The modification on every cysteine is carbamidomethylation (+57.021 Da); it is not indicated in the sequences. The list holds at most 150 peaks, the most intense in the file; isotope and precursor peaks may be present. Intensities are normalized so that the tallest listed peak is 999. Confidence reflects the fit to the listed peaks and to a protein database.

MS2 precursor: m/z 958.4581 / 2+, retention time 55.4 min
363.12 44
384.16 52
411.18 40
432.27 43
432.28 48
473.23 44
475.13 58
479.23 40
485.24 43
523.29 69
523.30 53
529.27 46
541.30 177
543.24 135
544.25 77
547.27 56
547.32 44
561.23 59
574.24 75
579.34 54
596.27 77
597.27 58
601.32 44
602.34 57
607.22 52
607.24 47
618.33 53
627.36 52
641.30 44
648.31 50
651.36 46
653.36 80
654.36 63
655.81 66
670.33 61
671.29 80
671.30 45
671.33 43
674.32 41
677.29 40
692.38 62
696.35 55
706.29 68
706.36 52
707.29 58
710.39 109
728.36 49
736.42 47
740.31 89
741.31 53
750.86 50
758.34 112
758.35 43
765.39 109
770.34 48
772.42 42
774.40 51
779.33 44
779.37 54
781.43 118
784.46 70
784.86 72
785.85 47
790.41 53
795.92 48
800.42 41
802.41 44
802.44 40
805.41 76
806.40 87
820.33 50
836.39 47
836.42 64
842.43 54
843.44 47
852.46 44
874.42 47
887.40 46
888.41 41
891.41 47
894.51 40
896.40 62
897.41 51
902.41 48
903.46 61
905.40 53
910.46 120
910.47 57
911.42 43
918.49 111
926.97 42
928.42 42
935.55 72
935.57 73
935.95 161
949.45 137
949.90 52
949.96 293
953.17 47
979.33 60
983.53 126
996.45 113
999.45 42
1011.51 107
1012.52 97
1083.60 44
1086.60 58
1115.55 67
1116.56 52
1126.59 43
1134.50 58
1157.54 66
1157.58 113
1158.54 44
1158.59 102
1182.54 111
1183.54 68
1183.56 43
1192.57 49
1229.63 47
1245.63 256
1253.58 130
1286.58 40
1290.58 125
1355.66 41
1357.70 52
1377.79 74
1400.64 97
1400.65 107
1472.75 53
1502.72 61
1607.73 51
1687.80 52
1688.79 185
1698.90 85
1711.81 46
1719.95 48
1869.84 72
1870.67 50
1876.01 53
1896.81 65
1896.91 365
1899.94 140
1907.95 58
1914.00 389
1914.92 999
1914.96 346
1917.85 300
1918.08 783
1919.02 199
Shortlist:
- NIADEQSFTEAMFTAIK | 99%
Mass error: -0.9 ppm
Backbone bonds with an ion: 11 of 16
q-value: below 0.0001
Protein's organism: Chryseobacterium nematophagum
Observed mass: 1914.902 Da
Residues whose order the peaks leave open: N1-I2, A3-D4, T14-K17
What each peak is: {"432.28": "y4", "543.24": "b5", "544.25": "b5 13C", "579.34": "y5", "671.29": "b6", "692.38": "y6-H2O", "710.39": "y6", "740.31": "b7-H2O", "741.31": "b7-H2O 13C", "758.34": "b7", "781.43": "y7", "836.39": "y15-NH3^2+", "887.40": "b8-H2O", "888.41": "b8-H2O 13C", "905.40": "b8", "910.47": "y8", "949.45": "precursor-H2O^2+", "949.96": "precursor-NH3^2+", "1011.51": "y9", "1012.52": "y9 13C", "1245.63": "y11", "1355.66": "y12-H2O", "1502.72": "y13", "1688.79": "y15"}

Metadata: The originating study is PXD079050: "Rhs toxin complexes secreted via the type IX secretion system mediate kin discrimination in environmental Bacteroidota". The sample was taken from Chryseobacterium nematophagum. Sample details: material: culture supernatant (secreted proteins); time: overnight culture; extract: TCA precipitation. The proteins were cleaved with trypsin. The spectra were recorded on timsTOF HT.